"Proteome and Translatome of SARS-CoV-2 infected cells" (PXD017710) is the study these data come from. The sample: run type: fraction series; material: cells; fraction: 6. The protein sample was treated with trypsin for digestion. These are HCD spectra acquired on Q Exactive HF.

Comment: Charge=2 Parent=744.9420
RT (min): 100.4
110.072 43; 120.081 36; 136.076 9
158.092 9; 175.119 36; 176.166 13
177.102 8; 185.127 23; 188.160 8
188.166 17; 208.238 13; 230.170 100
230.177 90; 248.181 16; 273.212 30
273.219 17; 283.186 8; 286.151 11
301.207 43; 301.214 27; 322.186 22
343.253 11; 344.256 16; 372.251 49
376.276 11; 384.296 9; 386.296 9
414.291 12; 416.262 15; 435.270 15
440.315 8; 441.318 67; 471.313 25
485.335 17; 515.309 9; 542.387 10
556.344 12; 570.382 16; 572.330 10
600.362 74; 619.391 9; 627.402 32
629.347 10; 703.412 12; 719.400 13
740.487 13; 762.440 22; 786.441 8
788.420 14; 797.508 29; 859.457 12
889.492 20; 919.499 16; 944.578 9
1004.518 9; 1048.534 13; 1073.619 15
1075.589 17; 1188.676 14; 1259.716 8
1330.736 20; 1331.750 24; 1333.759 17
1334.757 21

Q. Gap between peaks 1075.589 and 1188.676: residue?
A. The gap comes to 113.087. The residue that fits is leucine or isoleucine (L/I), residue mass 113.084.

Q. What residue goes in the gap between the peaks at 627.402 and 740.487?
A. Gap: 113.085 | Match: leucine or isoleucine (L/I) | Residue mass: 113.084

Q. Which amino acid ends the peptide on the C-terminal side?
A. R, arginine.

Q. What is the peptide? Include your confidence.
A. [TMT6plex]-AIGVGLGFELQR
How sure: 99%
Next best: none in contention

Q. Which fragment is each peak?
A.
120.081,immonium F
158.092,y1-17
175.119,y1
230.170,tag ion
273.212,a1
286.151,y2-17
301.207,b1
386.296,a2
414.291,b2
416.262,y3
471.313,b3
542.387,a4
570.382,b4
627.402,b5
740.487,b6
797.508,b7
919.499,y8
944.578,b8
1073.619,b9
1075.589,y10
1188.676,y11